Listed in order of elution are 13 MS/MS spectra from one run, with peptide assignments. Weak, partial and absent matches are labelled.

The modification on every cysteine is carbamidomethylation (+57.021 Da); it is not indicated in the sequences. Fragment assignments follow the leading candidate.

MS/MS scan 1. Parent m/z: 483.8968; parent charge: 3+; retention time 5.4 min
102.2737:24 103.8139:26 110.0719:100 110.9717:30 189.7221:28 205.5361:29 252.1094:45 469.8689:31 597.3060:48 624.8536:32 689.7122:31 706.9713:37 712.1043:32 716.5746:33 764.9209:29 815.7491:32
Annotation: 597.31: y5; 252.11: b2 +NH; 110.07: immonium H
Top hit: NHETPHHHGEVR
Assignment confidence: weak
Alternatives: none

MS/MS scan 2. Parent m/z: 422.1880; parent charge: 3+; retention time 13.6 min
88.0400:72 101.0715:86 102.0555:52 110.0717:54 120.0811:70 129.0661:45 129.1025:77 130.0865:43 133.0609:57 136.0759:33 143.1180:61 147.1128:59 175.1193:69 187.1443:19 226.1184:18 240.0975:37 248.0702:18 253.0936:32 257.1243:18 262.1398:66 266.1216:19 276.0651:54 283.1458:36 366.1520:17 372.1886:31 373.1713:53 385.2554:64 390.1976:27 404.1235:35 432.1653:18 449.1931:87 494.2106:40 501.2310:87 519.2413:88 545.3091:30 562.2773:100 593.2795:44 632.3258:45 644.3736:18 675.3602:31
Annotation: 147.11: y1 +K; 262.14: y2 +D; 390.20: y3 +Q; 519.24: y4 +E; 632.33: y5 +L; 276.07: b2 +DC; 404.12: b3 +Q; 129.10: y1-H2O; 130.09: y1-NH3; 372.19: y3-H2O; 373.17: y3-NH3; 501.23: y4-H2O; 88.04: a1; 248.07: a2; 101.07: immonium Q; 102.06: immonium E
Top hit: DCQQTLEQDK
Assignment confidence: very strong
Alternatives: none
Matched intensity: 47%
Bond coverage: 7 of 9

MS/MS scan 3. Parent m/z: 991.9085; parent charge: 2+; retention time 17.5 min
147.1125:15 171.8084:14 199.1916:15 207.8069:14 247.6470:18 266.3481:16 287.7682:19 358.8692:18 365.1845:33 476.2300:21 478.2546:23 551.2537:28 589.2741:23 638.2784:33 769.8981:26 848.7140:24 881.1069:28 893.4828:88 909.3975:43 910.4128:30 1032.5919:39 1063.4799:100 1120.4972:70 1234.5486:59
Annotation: 147.11: y1 +K; 365.18: y3 +SM; 551.25: y5 +GE; 638.28: y6 +S; 909.40: y9 +PSS; 1063.48: y11 +PG; 1120.50: y12 +G; 1234.55: y13 +N
Top hit: ASMSNEENGPGPSSSGESMK
Assignment confidence: strong
Alternatives: none
Matched intensity: 48%
Bond coverage: 8 of 19

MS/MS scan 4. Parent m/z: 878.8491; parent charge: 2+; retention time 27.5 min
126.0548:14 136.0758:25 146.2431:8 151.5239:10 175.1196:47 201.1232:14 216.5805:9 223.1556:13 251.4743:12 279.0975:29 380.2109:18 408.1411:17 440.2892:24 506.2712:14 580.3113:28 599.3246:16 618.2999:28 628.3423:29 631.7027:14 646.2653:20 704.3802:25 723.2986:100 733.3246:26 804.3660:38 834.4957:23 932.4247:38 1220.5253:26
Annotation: 175.12: y1 +R; 618.30: y4 +EQW; 733.32: y5 +D; 804.37: y6 +A; 932.42: y7 +Q; 1220.53: y9 +CQ; 279.10: b2 +YD; 408.14: b3 +E; 136.08: immonium Y
Top hit: YDEECQQADEQWR
Assignment confidence: very strong
Alternatives: none
Matched intensity: 41%
Bond coverage: 8 of 12

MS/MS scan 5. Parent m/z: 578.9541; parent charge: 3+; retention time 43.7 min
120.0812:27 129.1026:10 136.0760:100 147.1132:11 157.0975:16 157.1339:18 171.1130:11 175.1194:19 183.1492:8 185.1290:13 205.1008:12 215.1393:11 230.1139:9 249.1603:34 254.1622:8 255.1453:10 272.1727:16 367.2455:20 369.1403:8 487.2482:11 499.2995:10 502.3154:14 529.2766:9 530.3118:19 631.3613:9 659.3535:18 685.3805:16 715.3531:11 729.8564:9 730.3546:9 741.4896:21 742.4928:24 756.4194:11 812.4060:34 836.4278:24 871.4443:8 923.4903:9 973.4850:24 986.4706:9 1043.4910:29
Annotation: 175.12: y1 +R; 836.43: y7; 973.49: y8 +H; 487.25: y8²⁺; 729.86: y12²⁺; 986.47: b8; 249.16: a2; 120.08: immonium F; 136.08: immonium Y; 730.35: y12²⁺ isotope
Top hit: YLEEQVHSINEFAR
Assignment confidence: strong
Alternatives: none
Matched intensity: 39%
Bond coverage: 5 of 13

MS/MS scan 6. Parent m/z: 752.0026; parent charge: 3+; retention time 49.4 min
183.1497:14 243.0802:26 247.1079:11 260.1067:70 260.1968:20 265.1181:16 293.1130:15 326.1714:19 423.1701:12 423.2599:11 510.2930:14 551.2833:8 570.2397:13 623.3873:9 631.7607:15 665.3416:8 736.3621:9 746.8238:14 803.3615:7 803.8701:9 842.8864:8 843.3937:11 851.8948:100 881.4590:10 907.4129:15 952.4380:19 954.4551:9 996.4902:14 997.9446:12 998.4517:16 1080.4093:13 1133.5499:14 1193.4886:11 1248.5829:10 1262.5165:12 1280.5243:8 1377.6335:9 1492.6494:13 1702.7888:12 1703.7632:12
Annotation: 260.20: y2 +IK; 423.26: y3 +Y; 510.29: y4 +S; 623.39: y5 +L; 881.46: y7 +EE; 996.49: y8 +D; 1133.55: y9 +H; 1248.58: y10 +D; 1377.63: y11 +E; 1492.65: y12 +D; 746.82: y12²⁺; 803.36: y13²⁺ +L; 1702.79: y14 +P; 851.89: y14²⁺; 997.94: y16²⁺ +YE; 260.11: b2 +MQ; 423.17: b3 +Y; 842.89: y14-H2O²⁺; 843.39: y14-NH3²⁺; 907.41: y15-H2O²⁺; 243.08: b2-NH3; 265.12: int. YE-CO; 293.11: int. YE; 326.17: int. PLD; 570.24: int. PLDED; 803.87: y13²⁺ isotope; 998.45: y16²⁺ isotope
Top hit: MQYEPLDEDHDEELSYIK
Assignment confidence: very strong
Alternatives: none
Matched intensity: 77%
Bond coverage: 14 of 17
Further peaks fit a co-eluting peptide: SGAQAIHPGYGFLSENAGFAEK (3+), giving 551.28: y5; 665.34: b7; 736.36: y7; 952.44: y9

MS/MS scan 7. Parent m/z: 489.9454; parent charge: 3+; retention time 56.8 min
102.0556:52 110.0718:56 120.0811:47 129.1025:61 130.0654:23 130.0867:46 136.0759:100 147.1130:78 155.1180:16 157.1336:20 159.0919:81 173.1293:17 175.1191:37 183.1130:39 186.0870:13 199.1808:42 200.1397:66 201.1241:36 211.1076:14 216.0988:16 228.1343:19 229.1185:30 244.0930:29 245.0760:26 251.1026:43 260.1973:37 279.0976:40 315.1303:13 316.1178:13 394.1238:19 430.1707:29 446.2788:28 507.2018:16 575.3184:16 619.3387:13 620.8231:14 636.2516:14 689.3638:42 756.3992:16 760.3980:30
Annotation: 147.11: y1 +K; 228.13: b2 +NL; 129.10: y1-H2O; 130.09: y1-NH3; 211.11: b2-NH3; 200.14: a2; 102.06: immonium E; 110.07: immonium H
Top hit: NLESSISHLVLQK
Assignment confidence: weak
Alternatives: none

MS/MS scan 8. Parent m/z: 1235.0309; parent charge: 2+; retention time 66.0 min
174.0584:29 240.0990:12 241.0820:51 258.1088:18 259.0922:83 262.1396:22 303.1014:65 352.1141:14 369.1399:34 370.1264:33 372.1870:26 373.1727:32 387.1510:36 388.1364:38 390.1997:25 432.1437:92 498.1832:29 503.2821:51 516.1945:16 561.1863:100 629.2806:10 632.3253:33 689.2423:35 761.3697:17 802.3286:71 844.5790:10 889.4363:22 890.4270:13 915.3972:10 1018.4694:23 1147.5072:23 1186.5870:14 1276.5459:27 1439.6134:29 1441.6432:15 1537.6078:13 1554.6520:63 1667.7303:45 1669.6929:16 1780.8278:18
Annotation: 262.14: y2 +DK; 390.20: y3 +Q; 503.28: y4 +I; 632.33: y5 +E; 761.37: y6 +E; 889.44: y7 +Q; 1018.47: y8 +E; 1147.51: y9 +E; 1276.55: y10 +E; 1439.61: y11 +Y; 1554.65: y12 +D; 1667.73: y13 +L; 1780.83: y14 +L; 174.06: b1 +(+42.01)-M; 303.10: b2 +E; 432.14: b3 +E; 561.19: b4 +E; 689.24: b5 +Q; 802.33: b6 +L; 372.19: y3-H2O; 373.17: y3-NH3; 1537.61: y12-NH3; 240.10: int. EQ-H2O; 241.08: int. EE-H2O; 258.11: int. EQ; 259.09: int. EE; 369.14: int. EEQ-H2O; 370.13: int. EEE-H2O; 387.15: int. EEQ; 388.14: int. EEE; 516.19: int. EEEQ
Top hit: (+42.01)-MEEEQLLDYEEEQEEIQDK
Assignment confidence: very strong
Alternatives: none
Matched intensity: 90%
Bond coverage: 17 of 18

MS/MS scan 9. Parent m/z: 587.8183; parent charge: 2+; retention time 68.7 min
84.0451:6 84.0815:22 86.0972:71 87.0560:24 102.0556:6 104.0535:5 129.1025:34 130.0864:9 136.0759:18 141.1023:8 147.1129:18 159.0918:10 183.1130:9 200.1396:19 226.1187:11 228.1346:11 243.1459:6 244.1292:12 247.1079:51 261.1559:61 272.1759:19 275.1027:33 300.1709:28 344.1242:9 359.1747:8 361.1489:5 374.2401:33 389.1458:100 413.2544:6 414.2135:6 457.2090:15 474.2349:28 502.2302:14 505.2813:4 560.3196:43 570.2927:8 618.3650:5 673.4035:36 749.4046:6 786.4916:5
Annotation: 147.11: y1 +K; 261.16: y2 +N; 374.24: y3 +L; 560.32: y4 +W; 673.40: y5 +I; 786.49: y6 +I; 275.10: b2 +(-17.03)-QY; 389.15: b3 +N; 502.23: b4 +I; 129.10: y1-H2O; 130.09: y1-NH3; 243.15: y2-H2O; 244.13: y2-NH3; 84.05: a1; 247.11: a2; 361.15: a3; 474.23: a4; 200.14: int. NI-CO; 228.13: int. NI; 272.18: int. IW-CO; 300.17: int. IW; 413.25: int. IIW; 414.21: int. WLN; 84.08: immonium K-NH3; 86.10: immonium L/I; 87.06: immonium N; 136.08: immonium Y; 159.09: immonium W
Top hit: (-17.03)-QYNIIWLNK
Assignment confidence: very strong
Alternatives: none
Matched intensity: 89%
Bond coverage: 7 of 8

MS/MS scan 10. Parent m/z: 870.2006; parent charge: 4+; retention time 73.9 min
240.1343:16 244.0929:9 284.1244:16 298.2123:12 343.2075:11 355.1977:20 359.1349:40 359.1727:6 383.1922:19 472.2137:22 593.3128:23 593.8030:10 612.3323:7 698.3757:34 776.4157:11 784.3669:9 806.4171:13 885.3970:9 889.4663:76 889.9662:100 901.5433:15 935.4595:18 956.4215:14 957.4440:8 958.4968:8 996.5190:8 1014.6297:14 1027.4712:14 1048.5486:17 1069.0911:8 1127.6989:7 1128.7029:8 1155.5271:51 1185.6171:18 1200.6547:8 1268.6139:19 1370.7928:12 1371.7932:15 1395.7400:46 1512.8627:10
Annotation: 343.21: y3 +PAR; 806.42: y7; 935.46: y8 +E; 1048.55: y9 +L; 1185.62: y10 +H; 593.31: y10²⁺; 1395.74: y12 +PL; 698.38: y12²⁺; 776.42: y14²⁺ +GV; 889.47: y16²⁺ +PE; 355.20: b3 +EKP; 958.50: b8; 240.13: b2-H2O; 284.12: int. PEG; 359.17: int. PNF; 383.19: int. VPEG; 889.97: y16²⁺ isotope
Top hit: EKPNFLTQLESAENVPEGVPLHLESTFQPAR
Assignment confidence: strong
Alternatives: none
Matched intensity: 58%
Bond coverage: 10 of 30

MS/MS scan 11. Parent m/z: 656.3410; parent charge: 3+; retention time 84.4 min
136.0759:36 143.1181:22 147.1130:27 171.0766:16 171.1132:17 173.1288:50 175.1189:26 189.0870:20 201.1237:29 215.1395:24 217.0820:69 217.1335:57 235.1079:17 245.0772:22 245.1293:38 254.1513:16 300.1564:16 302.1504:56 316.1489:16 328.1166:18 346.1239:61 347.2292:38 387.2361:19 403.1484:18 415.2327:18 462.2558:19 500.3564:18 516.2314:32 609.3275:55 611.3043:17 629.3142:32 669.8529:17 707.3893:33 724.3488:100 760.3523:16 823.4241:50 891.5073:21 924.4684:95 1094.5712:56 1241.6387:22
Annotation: 147.11: y1 +K; 347.23: y3 +SL; 462.26: y4 +D; 609.33: y5 +F; 724.35: y6 +D; 823.42: y7 +V; 924.47: y8 +T; 1094.57: y10 +GI; 1241.64: y11 +F; 669.85: y12²⁺ +P; 217.08: b2 +TD; 346.12: b3 +E; 516.23: b5 +IG; 629.31: b6 +I; 328.12: b3-H2O; 611.30: b6-H2O; 189.09: a2; 143.12: int. IG-CO; 171.11: int. IG; 173.13: int. TV-CO; 201.12: int. TV; 215.14: int. IT; 217.13: int. PF-CO; 245.08: int. DE; 245.13: int. PF; 300.16: int. EIG; 302.15: int. PFG; 316.15: int. TVD; 415.23: int. GIPF
Top hit: TDEIGIPFGITVDFDSLK
Assignment confidence: very strong
Alternatives: none
Matched intensity: 82%
Bond coverage: 13 of 17

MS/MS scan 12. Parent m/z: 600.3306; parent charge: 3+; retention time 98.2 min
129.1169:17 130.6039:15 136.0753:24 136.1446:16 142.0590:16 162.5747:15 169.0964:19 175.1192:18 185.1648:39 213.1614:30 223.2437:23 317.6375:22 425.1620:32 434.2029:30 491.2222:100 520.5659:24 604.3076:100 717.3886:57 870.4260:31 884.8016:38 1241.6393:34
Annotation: 175.12: y1 +R; 434.20: y4 +GSD; 491.22: y5 +G; 604.31: y6 +L; 717.39: y7 +I; 213.16: b2 +VL; 185.16: a2; 169.10: int. PA
Top hit: VLTPAEIMNIILGGSDR
Assignment confidence: strong
Alternatives: none
Matched intensity: 56%
Bond coverage: 6 of 16

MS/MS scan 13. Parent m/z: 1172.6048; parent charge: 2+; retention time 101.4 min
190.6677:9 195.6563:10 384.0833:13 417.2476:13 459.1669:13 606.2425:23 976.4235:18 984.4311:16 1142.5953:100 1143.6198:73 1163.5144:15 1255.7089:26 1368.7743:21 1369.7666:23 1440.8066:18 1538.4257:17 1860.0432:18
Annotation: 417.25: y3 +ELR; 1142.60: y10; 1255.71: y11 +L; 1368.77: y12 +L; 606.24: b5; 976.42: b9; 1369.77: y12 isotope
Top hit: IDFDDLGEALLPLTVAEDELR
Assignment confidence: strong
Alternatives: none
Matched intensity: 53%
Bond coverage: 5 of 20

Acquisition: Protein cleavage by trypsin. Tandem mass spectra were obtained by HCD.